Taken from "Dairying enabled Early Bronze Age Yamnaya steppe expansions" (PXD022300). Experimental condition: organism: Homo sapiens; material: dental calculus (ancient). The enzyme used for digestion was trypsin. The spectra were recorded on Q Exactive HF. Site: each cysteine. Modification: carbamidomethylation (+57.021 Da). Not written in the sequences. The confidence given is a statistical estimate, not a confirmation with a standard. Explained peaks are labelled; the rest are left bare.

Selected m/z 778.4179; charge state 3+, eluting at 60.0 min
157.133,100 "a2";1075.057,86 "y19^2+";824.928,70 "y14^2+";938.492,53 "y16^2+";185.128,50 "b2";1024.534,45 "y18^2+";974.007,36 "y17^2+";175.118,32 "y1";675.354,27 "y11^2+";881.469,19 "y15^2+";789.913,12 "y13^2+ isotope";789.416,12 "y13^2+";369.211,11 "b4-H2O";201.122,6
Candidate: AITTANLALDAADRHWIPVER (confidence 90%)
Mods: none; Theoretical neutral mass: 2332.2288 Da; Precursor error: +1.3 ppm; Backbone bonds with an ion: 9 of 20; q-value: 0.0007; Residues whose order the peaks leave open: A1-I2, L9-D10, A11-E20